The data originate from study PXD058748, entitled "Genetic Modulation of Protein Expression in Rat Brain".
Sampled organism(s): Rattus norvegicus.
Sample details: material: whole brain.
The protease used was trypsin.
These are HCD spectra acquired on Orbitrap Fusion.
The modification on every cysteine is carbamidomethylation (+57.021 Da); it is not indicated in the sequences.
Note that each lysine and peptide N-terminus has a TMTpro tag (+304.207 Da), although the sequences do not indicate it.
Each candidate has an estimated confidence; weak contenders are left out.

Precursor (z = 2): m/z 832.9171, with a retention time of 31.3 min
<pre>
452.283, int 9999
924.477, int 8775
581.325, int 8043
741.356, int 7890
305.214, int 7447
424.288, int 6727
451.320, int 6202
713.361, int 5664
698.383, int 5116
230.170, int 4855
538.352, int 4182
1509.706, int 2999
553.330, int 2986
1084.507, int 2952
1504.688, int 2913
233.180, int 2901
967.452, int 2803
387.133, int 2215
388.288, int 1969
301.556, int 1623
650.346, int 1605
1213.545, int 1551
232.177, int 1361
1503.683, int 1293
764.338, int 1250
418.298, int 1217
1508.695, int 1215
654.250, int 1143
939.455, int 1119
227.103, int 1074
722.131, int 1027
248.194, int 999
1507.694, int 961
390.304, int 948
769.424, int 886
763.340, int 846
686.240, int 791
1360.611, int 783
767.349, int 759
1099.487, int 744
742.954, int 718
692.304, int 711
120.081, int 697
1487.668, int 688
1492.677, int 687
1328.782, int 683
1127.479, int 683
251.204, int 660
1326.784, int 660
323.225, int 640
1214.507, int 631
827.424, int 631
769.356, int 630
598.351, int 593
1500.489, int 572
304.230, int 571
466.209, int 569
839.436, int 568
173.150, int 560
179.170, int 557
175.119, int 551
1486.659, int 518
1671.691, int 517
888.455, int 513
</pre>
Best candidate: FECPECSK
Certainty: secure
Other possibilities: none
Modifications: only the fixed ones
Elemental formula: C59[13C]14H115N13[15N]4O22S2
Calculated monoisotopic mass: 1663.8195 Da
Share of listed intensity explained: 65%
Cleavages seen: 7 of 7
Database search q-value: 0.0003
Source protein: RCG21090 (Sp4, F7FMI9)
Neutral mass: 1663.820 Da
Order not fixed by the main ion series: none
Ions assigned: 120.081 (imm(F)), 227.103 (PE internal), 305.214 (cleaved tag), 387.133 (ECP internal), 424.288 (a1), 451.320 (y1), 452.283 (b1), 538.352 (y2), 553.330 (a2), 581.325 (b2), 698.383 (y3), 713.361 (a3), 741.356 (b3), 827.424 (y4), 924.477 (y5), 939.455 (a5), 967.452 (b5), 1084.507 (y6), 1099.487 (a6), 1127.479 (b6), 1213.545 (y7), 1214.507 (b7)